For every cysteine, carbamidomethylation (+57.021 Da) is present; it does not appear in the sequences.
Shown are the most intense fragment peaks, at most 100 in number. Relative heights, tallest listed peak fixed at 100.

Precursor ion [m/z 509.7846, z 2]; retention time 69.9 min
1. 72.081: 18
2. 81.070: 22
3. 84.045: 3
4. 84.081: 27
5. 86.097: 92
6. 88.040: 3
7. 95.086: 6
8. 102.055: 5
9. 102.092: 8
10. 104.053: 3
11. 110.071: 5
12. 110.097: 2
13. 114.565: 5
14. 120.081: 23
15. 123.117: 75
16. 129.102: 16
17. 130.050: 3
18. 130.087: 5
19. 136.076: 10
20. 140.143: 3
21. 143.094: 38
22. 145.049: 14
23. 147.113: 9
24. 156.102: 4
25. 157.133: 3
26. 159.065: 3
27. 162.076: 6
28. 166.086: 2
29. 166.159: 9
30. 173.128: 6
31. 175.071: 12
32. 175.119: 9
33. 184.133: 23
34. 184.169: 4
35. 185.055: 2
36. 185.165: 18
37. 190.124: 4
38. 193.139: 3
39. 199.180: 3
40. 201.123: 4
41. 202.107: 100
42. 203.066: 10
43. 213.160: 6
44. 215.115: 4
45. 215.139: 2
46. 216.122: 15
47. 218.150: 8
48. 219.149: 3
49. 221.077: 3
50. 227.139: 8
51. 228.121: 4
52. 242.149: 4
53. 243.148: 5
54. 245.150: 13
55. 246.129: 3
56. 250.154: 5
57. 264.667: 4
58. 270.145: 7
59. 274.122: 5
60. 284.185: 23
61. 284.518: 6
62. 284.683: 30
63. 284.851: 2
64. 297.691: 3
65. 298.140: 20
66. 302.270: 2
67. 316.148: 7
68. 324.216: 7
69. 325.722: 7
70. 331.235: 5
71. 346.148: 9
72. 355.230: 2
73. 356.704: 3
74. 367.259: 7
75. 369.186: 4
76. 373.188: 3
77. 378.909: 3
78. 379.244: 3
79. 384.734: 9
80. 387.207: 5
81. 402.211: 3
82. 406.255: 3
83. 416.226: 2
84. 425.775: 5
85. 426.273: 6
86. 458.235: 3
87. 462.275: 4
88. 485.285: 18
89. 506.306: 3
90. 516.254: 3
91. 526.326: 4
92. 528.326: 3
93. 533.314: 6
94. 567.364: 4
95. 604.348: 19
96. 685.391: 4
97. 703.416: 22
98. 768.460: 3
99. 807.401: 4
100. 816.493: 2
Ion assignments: 86.097 (L/I immonium); 84.081 (K-NH3 immonium); 703.416 (y7); 298.140 (b3-H2O); 604.348 (y6); 72.081 (V immonium); 129.102 (y1-H2O); 175.071 (a2); 203.066 (b2); 147.113 (y1); 218.150 (y2); 316.148 (b3); 533.314 (y5); 331.235 (y3); 387.207 (internal-AAML); 274.122 (internal-AAM); 130.087 (y1-NH3); 242.149 (internal-VAA); 201.123 (y2-NH3); 462.275 (y4); 104.053 (M immonium); 88.040 (a1); 373.188 (internal-VAAM); 816.493 (y8); 185.055 (b2-H2O)
Suggested sequence: DSIVAAMLAK
Confidence: very high, 99%
Mods: none | Calculated mass: 1017.5529 Da | Bond coverage: 8 of 9 | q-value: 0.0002 | Protein: Uncharacterized protein (Esi_0159_0052, D7FLE8) | Position in protein: 208-217 | Measured neutral mass: 1017.555 Da

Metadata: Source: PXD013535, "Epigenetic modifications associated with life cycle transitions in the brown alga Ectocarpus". Origin (species): Ectocarpus siliculosus. Sample details: strain: Ec32; material: histones from isolated nuclei; extract: acid-extracted histones, SDS-PAGE gel band, protease digest. The peptides come from proteins digested with trypsin. Instrument and fragmentation method: Q Exactive HF-X, HCD.